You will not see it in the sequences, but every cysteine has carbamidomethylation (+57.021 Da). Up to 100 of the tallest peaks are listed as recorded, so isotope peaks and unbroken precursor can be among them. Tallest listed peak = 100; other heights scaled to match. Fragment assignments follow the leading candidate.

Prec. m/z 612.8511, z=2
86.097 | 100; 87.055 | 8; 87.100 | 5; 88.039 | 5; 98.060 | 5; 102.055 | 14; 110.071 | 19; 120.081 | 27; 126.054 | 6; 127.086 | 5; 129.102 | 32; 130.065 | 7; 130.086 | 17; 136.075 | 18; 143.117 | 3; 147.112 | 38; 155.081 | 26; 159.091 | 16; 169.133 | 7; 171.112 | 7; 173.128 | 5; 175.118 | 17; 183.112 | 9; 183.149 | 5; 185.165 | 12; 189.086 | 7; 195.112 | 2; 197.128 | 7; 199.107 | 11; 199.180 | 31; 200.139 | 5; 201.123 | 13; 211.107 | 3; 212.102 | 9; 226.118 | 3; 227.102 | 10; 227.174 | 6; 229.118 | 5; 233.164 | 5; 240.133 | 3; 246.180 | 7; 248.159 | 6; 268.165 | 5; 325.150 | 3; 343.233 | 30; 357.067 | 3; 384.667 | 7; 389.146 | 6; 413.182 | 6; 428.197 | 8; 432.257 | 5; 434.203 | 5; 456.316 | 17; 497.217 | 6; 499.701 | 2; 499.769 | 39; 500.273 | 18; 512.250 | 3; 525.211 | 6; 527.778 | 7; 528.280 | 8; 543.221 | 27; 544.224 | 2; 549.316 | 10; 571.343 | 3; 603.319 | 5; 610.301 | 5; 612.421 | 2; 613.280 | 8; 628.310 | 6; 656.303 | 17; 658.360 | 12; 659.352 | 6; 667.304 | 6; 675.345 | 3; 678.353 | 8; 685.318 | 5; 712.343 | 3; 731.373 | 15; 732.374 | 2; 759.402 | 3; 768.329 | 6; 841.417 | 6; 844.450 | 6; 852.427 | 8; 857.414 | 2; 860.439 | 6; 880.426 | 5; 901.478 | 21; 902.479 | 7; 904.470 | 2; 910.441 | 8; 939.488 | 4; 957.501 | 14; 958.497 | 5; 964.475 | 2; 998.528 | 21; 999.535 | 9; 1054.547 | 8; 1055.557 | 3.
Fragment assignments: 86.097 is L/I immonium; 499.769 is y9^2; 147.112 is y1; 129.102 is y1-H2O; 199.180 is a2; 343.233 is y3; 543.221 is int PGICD; 901.478 is y8; 998.528 is y9; 500.273 is y9^2 13C; 130.086 is y1-NH3; 656.303 is int PGICDI; 456.316 is y4; 731.373 is y6; 999.535 is y9 13C; 428.197 is int PGIC; 246.180 is y2; 902.479 is y8 13C; 389.146 is int ICD; 227.174 is b2; 844.450 is y7; 268.165 is int IPG; 88.039 is D immonium; 87.100 is L/I immonium 13C; 571.343 is y5; 544.224 is int PGICD 13C; 732.374 is y6 13C
Candidate: LIPGICDIPVK, probability 0.90
Modifications: only the fixed ones | Formula: C56H97N13O15S | Precursor error: -5.8 ppm | Matched intensity: 48% | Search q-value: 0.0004 | Protein match: Metalloendopeptidase (MEDL_18054, A0A8S3R2X0) | Protein positions: 485-495 | Species: Mytilus edulis | Residues the ladder does not order: none

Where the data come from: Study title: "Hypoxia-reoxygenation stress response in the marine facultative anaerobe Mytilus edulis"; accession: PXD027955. The analysed material came from Mytilus edulis. Sample conditions: material: digestive gland mitochondria; extract: phosphoprotein enrichment; treatment: normoxic control. Cleaved with trypsin. For these measurements the instrument was Q Exactive.